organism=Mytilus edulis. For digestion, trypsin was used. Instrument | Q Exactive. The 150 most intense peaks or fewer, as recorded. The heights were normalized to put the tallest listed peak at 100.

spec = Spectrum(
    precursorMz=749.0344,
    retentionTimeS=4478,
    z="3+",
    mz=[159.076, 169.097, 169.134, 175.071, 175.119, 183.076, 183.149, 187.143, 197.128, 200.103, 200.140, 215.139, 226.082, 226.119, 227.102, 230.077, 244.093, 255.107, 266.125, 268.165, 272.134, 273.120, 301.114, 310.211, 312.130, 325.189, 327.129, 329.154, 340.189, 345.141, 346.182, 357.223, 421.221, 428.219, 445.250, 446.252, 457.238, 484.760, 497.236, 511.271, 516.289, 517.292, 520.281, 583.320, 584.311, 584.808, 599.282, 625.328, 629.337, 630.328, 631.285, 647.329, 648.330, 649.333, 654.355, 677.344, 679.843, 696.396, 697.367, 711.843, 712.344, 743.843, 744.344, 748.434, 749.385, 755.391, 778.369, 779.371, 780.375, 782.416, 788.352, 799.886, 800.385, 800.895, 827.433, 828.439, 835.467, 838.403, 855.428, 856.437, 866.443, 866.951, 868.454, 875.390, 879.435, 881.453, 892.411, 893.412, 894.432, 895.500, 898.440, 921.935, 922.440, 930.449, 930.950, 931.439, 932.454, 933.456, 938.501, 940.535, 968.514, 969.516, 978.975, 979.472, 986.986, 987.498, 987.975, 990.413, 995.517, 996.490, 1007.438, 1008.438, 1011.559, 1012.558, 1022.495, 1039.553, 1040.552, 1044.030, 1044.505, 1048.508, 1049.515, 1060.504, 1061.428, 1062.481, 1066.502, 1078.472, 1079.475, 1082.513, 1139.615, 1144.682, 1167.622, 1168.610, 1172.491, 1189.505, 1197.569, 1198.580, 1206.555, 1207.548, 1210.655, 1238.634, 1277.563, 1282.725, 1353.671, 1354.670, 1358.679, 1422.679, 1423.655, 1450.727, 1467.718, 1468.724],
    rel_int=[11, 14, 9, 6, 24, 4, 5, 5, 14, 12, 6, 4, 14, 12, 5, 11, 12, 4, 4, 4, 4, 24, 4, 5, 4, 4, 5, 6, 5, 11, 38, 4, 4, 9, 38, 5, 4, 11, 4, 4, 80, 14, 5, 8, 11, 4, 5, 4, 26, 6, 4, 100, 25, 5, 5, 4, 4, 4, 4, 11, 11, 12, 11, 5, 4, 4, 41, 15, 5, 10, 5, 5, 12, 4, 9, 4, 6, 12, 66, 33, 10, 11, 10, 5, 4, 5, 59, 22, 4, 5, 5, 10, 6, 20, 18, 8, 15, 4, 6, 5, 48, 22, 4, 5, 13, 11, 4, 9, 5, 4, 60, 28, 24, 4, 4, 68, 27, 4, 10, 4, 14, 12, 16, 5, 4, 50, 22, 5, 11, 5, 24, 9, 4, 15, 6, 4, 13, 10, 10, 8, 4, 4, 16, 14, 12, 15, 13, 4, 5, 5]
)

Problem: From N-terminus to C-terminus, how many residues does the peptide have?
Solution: The peptide is 21 residues long.

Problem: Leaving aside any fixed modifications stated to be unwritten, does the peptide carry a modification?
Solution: No modification to report.

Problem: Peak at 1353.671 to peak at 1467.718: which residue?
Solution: Here the gap is 114.047, a match for asparagine (N) with its residue mass of 114.043.

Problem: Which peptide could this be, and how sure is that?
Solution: TGNLSRPEIAQADNMMAVGNR
ID confidence: 99%

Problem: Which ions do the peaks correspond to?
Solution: y(1) (175.119); y(3) (346.182); y(4) (445.250); y(5) (516.289); y(6) (647.329); y(7) (778.369); y(8) (892.411); y(9) (1007.438); y(10) (1078.472); y(12) (1277.563); y(17)++ (930.449); y(18)++ (986.986); b(2) (159.076); b(3) (273.120); b(6) (629.337); b(8) (855.428); b(8)++ (428.219); b(9) (968.514); b(9)++ (484.760); b(10) (1039.553); b(10)++ (520.281); b(11) (1167.622); b(11)++ (584.311); b(12) (1238.634); b(13) (1353.671); b(13)++ (677.344); b(14) (1467.718); b(15)++ (799.886); b(19)++ (978.975); y(2)-NH3 (272.134); y(3)-NH3 (329.154); y(8)-NH3 (875.390); y(9)-NH3 (990.413); y(11)-NH3 (1189.505); y(17)-NH3++ (921.935); b(3)-H2O (255.107); b(8)-NH3 (838.403); b(10)-H2O++ (511.271); a(8) (827.433); a(10) (1011.559); a(11) (1139.615); a(12) (1210.655); int AQ (200.103); int PE (227.102); int DN (230.077); int ADN (301.114); int PEI (340.189); int LSR (357.223); y(4) M+1 (446.252); y(5) M+1 (517.292); b(11)++ M+1 (584.808); y(6) M+1 (648.330); y(6) M+2 (649.333); y(7) M+1 (779.371); y(7) M+2 (780.375); a(8) M+1 (828.439); b(8) M+1 (856.437); y(8) M+1 (893.412); y(17)-NH3++ M+1 (922.440); y(17)++ M+1 (930.950); b(9) M+1 (969.516); b(19)++ M+1 (979.472); y(9) M+1 (1008.438); a(10) M+1 (1012.558); b(10) M+1 (1040.552); y(10) M+1 (1079.475); b(13) M+1 (1354.670); b(14) M+1 (1468.724)

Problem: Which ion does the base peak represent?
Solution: What appears at m/z 647.329 is y(6), namely the last 6 residues (MAVGNR), charge 1+.

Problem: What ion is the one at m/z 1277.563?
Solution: The peak at m/z 1277.563 belongs to y(12), i.e. the last 12 residues (AQADNMMAVGNR), charge 1+.

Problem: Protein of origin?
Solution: Long-chain specific acyl-CoA dehydrogenase, mitochondrial (MEDL_37800, A0A8S3T1W1), residues 37 to 57; number of other genes with the same peptide: 1.